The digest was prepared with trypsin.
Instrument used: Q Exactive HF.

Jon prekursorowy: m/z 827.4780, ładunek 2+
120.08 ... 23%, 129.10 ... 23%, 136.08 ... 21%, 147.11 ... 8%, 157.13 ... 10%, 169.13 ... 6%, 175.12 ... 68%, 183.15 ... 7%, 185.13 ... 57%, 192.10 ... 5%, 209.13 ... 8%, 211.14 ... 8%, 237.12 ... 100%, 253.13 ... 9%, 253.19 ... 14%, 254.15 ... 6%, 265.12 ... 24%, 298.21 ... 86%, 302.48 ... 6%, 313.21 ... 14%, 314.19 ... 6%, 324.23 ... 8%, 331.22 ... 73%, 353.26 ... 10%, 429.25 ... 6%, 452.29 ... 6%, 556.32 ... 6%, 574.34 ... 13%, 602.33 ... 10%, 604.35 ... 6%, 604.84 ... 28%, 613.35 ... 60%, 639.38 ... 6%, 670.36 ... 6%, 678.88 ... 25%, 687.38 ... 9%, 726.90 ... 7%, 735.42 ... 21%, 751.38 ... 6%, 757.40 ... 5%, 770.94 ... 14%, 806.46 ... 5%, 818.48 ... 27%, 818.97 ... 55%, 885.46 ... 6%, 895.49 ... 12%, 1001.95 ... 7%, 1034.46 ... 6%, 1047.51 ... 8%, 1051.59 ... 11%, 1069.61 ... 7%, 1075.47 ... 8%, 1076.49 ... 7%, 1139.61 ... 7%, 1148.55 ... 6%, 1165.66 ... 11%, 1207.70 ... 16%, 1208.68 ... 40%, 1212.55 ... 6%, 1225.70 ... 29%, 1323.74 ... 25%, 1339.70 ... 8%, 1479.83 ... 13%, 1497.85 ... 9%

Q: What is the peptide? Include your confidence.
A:
1. IALMPLLQAEKDRR [0.99]

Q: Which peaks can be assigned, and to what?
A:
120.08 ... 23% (?), 129.10 ... 23% (?), 136.08 ... 21% (?), 147.11 ... 8% (?), 157.13 ... 10% (a2), 169.13 ... 6% (?), 175.12 ... 68% (y1), 183.15 ... 7% (int. PL-CO), 185.13 ... 57% (b2), 192.10 ... 5% (?), 209.13 ... 8% (?), 211.14 ... 8% (int. PL), 237.12 ... 100% (?), 253.13 ... 9% (?), 253.19 ... 14% (?), 254.15 ... 6% (?), 265.12 ... 24% (?), 298.21 ... 86% (b3), 302.48 ... 6% (?), 313.21 ... 14% (y2-H2O), 314.19 ... 6% (y2-NH3), 324.23 ... 8% (int. PLL), 331.22 ... 73% (y2), 353.26 ... 10% (?), 429.25 ... 6% (b4), 452.29 ... 6% (int. PLLQ), 556.32 ... 6% (?), 574.34 ... 13% (y4), 602.33 ... 10% (?), 604.35 ... 6% (y10-H2O²⁺), 604.84 ... 28% (y10-NH3²⁺), 613.35 ... 60% (y10²⁺), 639.38 ... 6% (?), 670.36 ... 6% (y11-NH3²⁺), 678.88 ... 25% (y11²⁺), 687.38 ... 9% (?), 726.90 ... 7% (y12-NH3²⁺), 735.42 ... 21% (y12²⁺), 751.38 ... 6% (?), 757.40 ... 5% (y6-NH3), 770.94 ... 14% (y13²⁺), 806.46 ... 5% (?), 818.48 ... 27% (p-H2O²⁺), 818.97 ... 55% (p-NH3²⁺), 885.46 ... 6% (y7-NH3), 895.49 ... 12% (?), 1001.95 ... 7% (?), 1034.46 ... 6% (?), 1047.51 ... 8% (?), 1051.59 ... 11% (?), 1069.61 ... 7% (?), 1075.47 ... 8% (?), 1076.49 ... 7% (?), 1139.61 ... 7% (?), 1148.55 ... 6% (?), 1165.66 ... 11% (?), 1207.70 ... 16% (y10-H2O), 1208.68 ... 40% (?), 1212.55 ... 6% (?), 1225.70 ... 29% (y10), 1323.74 ... 25% (b12), 1339.70 ... 8% (y11-NH3), 1479.83 ... 13% (b13), 1497.85 ... 9% (?)

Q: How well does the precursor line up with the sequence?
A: With a calculated m/z of 827.4771, the error comes to +1.1 ppm.

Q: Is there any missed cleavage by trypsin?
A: Missed cleavages: 2; C-terminal to K11 and R13.